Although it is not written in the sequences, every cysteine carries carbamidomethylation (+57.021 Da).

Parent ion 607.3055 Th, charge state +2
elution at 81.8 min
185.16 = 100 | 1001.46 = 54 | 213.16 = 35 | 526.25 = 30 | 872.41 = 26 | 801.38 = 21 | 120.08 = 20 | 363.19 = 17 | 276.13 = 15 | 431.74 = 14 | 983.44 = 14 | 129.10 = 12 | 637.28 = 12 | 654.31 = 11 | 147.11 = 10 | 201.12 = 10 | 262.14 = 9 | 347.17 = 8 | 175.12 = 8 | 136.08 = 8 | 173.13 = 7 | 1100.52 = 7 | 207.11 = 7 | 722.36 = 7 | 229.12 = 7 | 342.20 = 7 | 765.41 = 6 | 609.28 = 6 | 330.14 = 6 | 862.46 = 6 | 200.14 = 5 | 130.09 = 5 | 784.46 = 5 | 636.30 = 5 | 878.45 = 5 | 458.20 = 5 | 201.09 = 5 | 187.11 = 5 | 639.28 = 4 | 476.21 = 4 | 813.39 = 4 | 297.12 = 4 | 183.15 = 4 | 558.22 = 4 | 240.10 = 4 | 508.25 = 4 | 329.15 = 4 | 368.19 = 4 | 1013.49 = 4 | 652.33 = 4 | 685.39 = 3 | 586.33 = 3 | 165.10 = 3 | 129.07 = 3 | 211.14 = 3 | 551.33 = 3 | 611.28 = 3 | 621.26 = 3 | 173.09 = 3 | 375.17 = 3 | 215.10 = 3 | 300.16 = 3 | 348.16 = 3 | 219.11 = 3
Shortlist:
1) LVQ[+0.9840]AFQYTDK: 99%
Mods: deamidation on Q3; Precursor error: -5.1 ppm; Share of listed intensity explained: 73%; Protein: Peroxiredoxin-4 (PRDX4, Q13162); Residues: 231-240; Observed mass: 1212.596 Da
Peak identities: 120.08 -> immonium F, 129.10 -> y1-H2O, 130.09 -> y1-NH3, 136.08 -> immonium Y, 147.11 -> y1, 173.09 -> int Q[+0.9840]A-CO, 185.16 -> a2, 201.09 -> int Q[+0.9840]A, 201.12 -> int VQ[+0.9840]-CO, 213.16 -> b2, 219.11 -> int AF, 229.12 -> int VQ[+0.9840], 262.14 -> y2, 276.13 -> int FQ, 300.16 -> int VQ[+0.9840]A, 342.20 -> b3, 347.17 -> int AFQ, 348.16 -> int Q[+0.9840]AF, 363.19 -> y3, 476.21 -> int Q[+0.9840]AFQ, 526.25 -> y4, 636.30 -> y5-H2O, 637.28 -> y5-NH3, 654.31 -> y5, 801.38 -> y6, 872.41 -> y7, 983.44 -> y8-H2O, 1001.46 -> y8, 1100.52 -> y9

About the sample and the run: Sample from Homo sapiens. Sample conditions: run type: fraction series; strain: HEK293; material: cells; dose: 250 µg peptide; fraction: 04. The peptides come from proteins digested with trypsin. The experiment used HCD for fragmentation.